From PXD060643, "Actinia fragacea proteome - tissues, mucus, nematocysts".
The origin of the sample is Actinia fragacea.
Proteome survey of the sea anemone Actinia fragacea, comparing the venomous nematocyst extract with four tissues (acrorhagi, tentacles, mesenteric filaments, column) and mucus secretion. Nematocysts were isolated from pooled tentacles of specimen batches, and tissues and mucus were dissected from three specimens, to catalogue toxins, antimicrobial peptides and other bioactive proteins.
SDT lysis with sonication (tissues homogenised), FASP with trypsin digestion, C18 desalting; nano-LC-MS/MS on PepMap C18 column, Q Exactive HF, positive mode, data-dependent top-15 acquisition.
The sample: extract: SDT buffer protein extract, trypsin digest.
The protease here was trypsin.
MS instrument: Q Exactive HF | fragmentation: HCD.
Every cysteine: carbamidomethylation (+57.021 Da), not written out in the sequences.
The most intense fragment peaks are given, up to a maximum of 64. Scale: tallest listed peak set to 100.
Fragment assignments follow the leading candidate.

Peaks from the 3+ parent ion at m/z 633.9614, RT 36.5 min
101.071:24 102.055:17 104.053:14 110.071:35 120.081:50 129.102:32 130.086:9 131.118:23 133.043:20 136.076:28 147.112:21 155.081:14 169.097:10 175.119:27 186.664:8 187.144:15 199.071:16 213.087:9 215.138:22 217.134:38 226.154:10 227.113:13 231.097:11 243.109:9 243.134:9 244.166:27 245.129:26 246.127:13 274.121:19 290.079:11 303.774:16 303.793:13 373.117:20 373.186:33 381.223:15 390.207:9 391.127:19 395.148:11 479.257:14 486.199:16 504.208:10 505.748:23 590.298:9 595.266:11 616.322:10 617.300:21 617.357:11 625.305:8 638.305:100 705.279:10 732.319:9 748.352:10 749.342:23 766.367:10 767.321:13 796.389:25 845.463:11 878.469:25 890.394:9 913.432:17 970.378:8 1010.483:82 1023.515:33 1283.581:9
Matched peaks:
147.11 y1
244.17 y2
381.22 y3
638.31 y5
766.37 y6
913.43 y7
1010.48 y8
505.75 y8²⁺
1283.58 y11
274.12 b2
504.21 b4
617.30 b5
732.32 b6
890.39 b8
129.10 y1-H2O
130.09 y1-NH3
226.15 y2-H2O
749.34 y6-NH3
486.20 b4-H2O
246.13 a2
169.10 internal AP
187.14 internal TI-CO
213.09 internal ET-H2O
215.14 internal TI
217.13 internal PF-CO
231.10 internal ET
245.13 internal PF
290.08 internal CE
373.12 internal CET-H2O
373.19 internal PFQ
391.13 internal CET
395.15 internal PCH
101.07 imm Q
102.06 imm E
110.07 imm H
120.08 imm F
133.04 imm C(cam)
Rank 1: ICETIN[Deamidated]SAPFQPCHPK
Estimated probability: 0.98
Modified residues: deamidation on N6 | Monoisotopic mass: 1898.8655 Da | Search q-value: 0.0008 | Stretches of unproven order: I1-C2, E3-T4, S7-A8, P12-C13